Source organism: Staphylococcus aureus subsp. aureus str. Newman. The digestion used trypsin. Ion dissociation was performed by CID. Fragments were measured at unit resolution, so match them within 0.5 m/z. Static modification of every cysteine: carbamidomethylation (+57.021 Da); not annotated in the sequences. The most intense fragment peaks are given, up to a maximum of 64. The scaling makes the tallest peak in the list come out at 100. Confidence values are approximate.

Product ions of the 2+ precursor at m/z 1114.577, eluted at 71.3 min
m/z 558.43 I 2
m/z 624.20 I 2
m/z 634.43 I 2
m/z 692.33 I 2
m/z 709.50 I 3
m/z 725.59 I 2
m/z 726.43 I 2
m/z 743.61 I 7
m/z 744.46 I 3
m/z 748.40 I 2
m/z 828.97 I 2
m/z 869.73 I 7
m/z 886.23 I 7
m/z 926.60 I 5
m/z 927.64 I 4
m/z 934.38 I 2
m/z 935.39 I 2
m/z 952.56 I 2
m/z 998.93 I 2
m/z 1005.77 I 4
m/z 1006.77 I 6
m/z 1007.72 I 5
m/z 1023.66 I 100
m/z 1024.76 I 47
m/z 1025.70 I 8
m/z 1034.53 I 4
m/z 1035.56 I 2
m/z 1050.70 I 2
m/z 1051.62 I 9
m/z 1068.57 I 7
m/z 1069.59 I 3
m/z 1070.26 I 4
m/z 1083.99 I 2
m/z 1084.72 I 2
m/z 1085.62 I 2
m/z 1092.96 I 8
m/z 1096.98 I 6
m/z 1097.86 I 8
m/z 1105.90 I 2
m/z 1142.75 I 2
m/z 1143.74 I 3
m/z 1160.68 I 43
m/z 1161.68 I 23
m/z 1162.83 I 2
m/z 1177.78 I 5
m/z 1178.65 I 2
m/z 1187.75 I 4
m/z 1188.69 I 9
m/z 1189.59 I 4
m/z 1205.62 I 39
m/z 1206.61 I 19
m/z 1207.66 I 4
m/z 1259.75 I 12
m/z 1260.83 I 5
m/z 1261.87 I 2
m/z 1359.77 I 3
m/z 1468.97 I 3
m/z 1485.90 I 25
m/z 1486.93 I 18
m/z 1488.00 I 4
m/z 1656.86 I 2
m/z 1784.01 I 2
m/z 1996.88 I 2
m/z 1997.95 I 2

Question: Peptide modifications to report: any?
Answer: No modifications to list.

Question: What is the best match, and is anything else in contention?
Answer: {"TNLENGNPEVHPGPTLLNVGR": "very strong, 99%"}

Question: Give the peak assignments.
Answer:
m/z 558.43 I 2 [y5]
m/z 624.20 I 2 [?]
m/z 634.43 I 2 [?]
m/z 692.33 I 2 [?]
m/z 709.50 I 3 [?]
m/z 725.59 I 2 [?]
m/z 726.43 I 2 [b7-NH3]
m/z 743.61 I 7 [y14++]
m/z 744.46 I 3 [?]
m/z 748.40 I 2 [?]
m/z 828.97 I 2 [?]
m/z 869.73 I 7 [y8]
m/z 886.23 I 7 [y17++]
m/z 926.60 I 5 [y9]
m/z 927.64 I 4 [y9 13C]
m/z 934.38 I 2 [?]
m/z 935.39 I 2 [?]
m/z 952.56 I 2 [b9-NH3]
m/z 998.93 I 2 [?]
m/z 1005.77 I 4 [y10-H2O]
m/z 1006.77 I 6 [y10-NH3]
m/z 1007.72 I 5 [y10-NH3 13C]
m/z 1023.66 I 100 [y10]
m/z 1024.76 I 47 [y10 13C]
m/z 1025.70 I 8 [?]
m/z 1034.53 I 4 [?]
m/z 1035.56 I 2 [?]
m/z 1050.70 I 2 [?]
m/z 1051.62 I 9 [b10-NH3]
m/z 1068.57 I 7 [b10]
m/z 1069.59 I 3 [b10 13C]
m/z 1070.26 I 4 [?]
m/z 1083.99 I 2 [?]
m/z 1084.72 I 2 [?]
m/z 1085.62 I 2 [?]
m/z 1092.96 I 8 [?]
m/z 1096.98 I 6 [?]
m/z 1097.86 I 8 [?]
m/z 1105.90 I 2 [?]
m/z 1142.75 I 2 [y11-H2O]
m/z 1143.74 I 3 [y11-NH3]
m/z 1160.68 I 43 [y11]
m/z 1161.68 I 23 [y11 13C]
m/z 1162.83 I 2 [?]
m/z 1177.78 I 5 [?]
m/z 1178.65 I 2 [?]
m/z 1187.75 I 4 [b11-H2O]
m/z 1188.69 I 9 [b11-NH3]
m/z 1189.59 I 4 [b11-NH3 13C]
m/z 1205.62 I 39 [b11]
m/z 1206.61 I 19 [b11 13C]
m/z 1207.66 I 4 [?]
m/z 1259.75 I 12 [y12]
m/z 1260.83 I 5 [y12 13C]
m/z 1261.87 I 2 [?]
m/z 1359.77 I 3 [b13]
m/z 1468.97 I 3 [y14-NH3]
m/z 1485.90 I 25 [y14]
m/z 1486.93 I 18 [y14 13C]
m/z 1488.00 I 4 [?]
m/z 1656.86 I 2 [y16]
m/z 1784.01 I 2 [b17]
m/z 1996.88 I 2 [?]
m/z 1997.95 I 2 [?]

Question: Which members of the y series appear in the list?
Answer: y5, y8, y9, y10, y11, y12, y14, y16 and y17.

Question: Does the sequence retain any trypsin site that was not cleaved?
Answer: None.